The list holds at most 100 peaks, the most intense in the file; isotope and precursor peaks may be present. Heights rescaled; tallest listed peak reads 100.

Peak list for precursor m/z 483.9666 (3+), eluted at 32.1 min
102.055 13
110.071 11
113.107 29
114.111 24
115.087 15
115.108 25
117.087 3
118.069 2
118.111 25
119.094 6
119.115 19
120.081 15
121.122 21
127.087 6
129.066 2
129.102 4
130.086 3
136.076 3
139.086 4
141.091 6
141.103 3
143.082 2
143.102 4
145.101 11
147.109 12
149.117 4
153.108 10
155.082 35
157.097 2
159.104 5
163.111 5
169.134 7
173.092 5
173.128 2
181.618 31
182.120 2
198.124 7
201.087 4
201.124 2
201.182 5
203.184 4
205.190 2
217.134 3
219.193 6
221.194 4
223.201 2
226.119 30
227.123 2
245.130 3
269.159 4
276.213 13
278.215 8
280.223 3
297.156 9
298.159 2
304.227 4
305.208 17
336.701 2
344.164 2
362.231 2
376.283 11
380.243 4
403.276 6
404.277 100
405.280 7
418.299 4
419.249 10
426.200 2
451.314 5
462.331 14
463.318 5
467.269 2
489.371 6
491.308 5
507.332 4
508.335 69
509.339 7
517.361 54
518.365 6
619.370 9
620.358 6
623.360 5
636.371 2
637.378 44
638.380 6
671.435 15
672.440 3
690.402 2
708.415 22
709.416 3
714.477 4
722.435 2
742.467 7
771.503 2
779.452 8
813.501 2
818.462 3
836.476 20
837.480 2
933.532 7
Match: (+304.21)-VIPGAAE(+57.02)K(+304.21)
How sure: high, 90%
Alternative assignments: n/a
Modifications: an iTRAQ 8-plex tag on the N-terminus, carbamidomethylation on E7 and an iTRAQ 8-plex tag on K8 | Calculated monoisotopic mass: 1448.8812 Da | Mass error: -2.3 ppm | Cleavages seen: 7 of 7 | Species: Capra hircus | Precursor neutral mass: 1448.878 Da | Order not shown by the fragments: none
Marked peaks:
ion	m/z
y1	451.314
y2	637.378
y3	708.415
y4	779.452
y5	836.476
y6	933.532
y6²⁺	467.269
b1	404.277
b2	517.361
b4	671.435
b5	742.467
b6	813.501
y2-H2O	619.370
y2-NH3	620.358
y3-H2O	690.402
y5-H2O	818.462
a1	376.283
a2	489.371
a5	714.477
int. PGA	226.119
int. PGAA	297.156
whole tag	305.208
reporter ion	113.107
reporter ion	114.111
reporter ion	115.108
reporter ion	118.111
reporter ion	119.115
reporter ion	121.122
int. PGA isotope	227.123
int. PGAA isotope	298.159
b1 isotope	405.280
b2 isotope	518.365
y2 isotope	638.380
b4 isotope	672.440
y3 isotope	709.416
y5 isotope	837.480

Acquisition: Taxonomy: Capra hircus. Sample details: strain: Anhui white goat; material: ovary; itraq mix: prepubertal and pubertal ovaries. The proteins had been digested by trypsin. The mass spectrometer used for acquisition was Q Exactive HF.